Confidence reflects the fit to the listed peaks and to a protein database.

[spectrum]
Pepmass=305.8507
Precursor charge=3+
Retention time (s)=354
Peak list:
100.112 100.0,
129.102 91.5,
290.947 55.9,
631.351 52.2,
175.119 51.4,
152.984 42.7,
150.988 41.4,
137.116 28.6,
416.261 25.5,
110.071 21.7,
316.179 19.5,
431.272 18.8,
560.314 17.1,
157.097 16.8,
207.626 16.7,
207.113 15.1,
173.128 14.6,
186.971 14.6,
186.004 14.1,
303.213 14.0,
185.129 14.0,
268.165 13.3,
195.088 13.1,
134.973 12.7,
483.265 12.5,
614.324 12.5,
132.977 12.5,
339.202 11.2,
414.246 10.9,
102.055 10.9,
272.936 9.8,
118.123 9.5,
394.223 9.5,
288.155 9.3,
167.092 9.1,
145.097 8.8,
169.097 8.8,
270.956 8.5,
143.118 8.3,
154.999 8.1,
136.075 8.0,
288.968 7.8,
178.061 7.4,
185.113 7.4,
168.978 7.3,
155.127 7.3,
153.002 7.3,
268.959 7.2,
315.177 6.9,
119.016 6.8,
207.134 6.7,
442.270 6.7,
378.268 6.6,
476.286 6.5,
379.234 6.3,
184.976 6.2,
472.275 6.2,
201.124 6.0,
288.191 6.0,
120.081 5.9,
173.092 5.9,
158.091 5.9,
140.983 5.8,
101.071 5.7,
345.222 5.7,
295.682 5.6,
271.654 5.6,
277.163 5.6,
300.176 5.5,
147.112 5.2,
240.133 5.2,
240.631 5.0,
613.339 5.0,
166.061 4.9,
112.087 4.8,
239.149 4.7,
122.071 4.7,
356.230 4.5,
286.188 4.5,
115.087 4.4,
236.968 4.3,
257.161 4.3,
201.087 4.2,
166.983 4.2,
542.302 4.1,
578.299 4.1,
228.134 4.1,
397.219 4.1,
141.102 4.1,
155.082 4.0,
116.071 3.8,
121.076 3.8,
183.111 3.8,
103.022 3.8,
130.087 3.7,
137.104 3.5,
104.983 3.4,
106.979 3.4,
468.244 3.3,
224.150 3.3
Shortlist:
- KGVAEQKR - almost certain, 99%
Chemical formula: C38H70N14O12
Error: +0.6 ppm
Matched intensity: 26%
Cleavages seen: 6 of 7
Protein: DNA-dependent protein kinase catalytic subunit (PRKDC, P78527)
Species: Homo sapiens
Order not fixed by the main ion series: G2-V3
Explained peaks: y(1) = 175.119 | y(2) = 303.213 | y(3) = 431.272 | y(4) = 560.314 | y(5) = 631.351 | y(5)++ = 316.179 | y(7)++ = 394.223 | b(4) = 356.230 | y(1)-NH3 = 158.091 | y(2)-NH3 = 286.188 | y(3)-NH3 = 414.246 | y(3)-NH3++ = 207.626 | y(4)-H2O = 542.302 | y(4)-H2O++ = 271.654 | y(5)-NH3 = 614.324 | b(2)-NH3 = 169.097 | b(3)-NH3 = 268.165 | b(4)-NH3 = 339.202 | b(5)-NH3 = 468.244 | precursor-NH3+++ = 300.176 | int. GVA = 228.134 | immonium Q = 101.071 | immonium E = 102.055 | immonium R-NH3 = 112.087

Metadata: Species of origin: Homo sapiens. Recorded for this sample: material: breast tumour tissue (FFPE) spiked with super-SILAC mix. Digestion of the proteins employed trypsin. Fragmentation used: HCD.